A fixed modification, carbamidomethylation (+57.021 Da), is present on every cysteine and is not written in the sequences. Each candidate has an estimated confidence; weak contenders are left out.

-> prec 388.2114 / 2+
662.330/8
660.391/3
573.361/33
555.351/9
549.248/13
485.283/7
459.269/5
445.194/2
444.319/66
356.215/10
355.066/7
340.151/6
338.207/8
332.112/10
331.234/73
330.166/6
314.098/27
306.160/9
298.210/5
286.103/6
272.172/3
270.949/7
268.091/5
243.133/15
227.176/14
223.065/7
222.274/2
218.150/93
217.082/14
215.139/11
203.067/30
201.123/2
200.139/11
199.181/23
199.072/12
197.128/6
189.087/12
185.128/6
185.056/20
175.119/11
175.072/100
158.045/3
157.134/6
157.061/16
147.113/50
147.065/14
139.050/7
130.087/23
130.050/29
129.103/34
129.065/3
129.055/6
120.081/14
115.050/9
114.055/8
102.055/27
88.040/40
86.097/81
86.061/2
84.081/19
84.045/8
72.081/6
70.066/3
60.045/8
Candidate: DSEILAK, 90%
Elemental formula: C33H58N8O13
Theoretical neutral mass: 774.4123 Da
Error: -5.3 ppm
Bond coverage: 6 of 6
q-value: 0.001
Source protein: 10 kDa heat shock protein (BJF96_g10250, A0A2J8FH38)
Organism: Verticillium dahliae
Observed mass: 774.408 Da
Order not shown by the fragments: none
Peak labels: {"147.113": "y1", "218.150": "y2", "331.234": "y3", "444.319": "y4", "573.361": "y5", "660.391": "y6", "203.067": "b2", "332.112": "b3", "445.194": "b4", "129.103": "y1-H2O", "130.087": "y1-NH3", "200.139": "y2-H2O", "201.123": "y2-NH3", "555.351": "y5-H2O", "185.056": "b2-H2O", "314.098": "b3-H2O", "88.040": "a1", "175.072": "a2", "157.134": "internal-LA-CO", "185.128": "internal-LA", "189.087": "internal-SE-CO", "199.072": "internal-SE-H2O", "199.181": "internal-IL-CO", "215.139": "internal-EI-CO", "217.082": "internal-SE", "227.176": "internal-IL", "243.133": "internal-EI", "298.210": "internal-ILA", "330.166": "internal-SEI", "60.045": "imm. S", "84.045": "imm. E-H2O", "84.081": "imm. K-NH3", "86.097": "imm. L/I", "102.055": "imm. E"}

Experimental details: This one is from Verticillium dahliae JR2. The sample: strain: JR2; material: mycelium; medium: potato dextrose medium; time: 72 h growth; extract: GFP-Trap affinity pull-down. Protease: trypsin. What were the spectra measured on? Q Exactive HF. Fragment peaks have been charge-reduced to 1+ wherever their charge could be determined.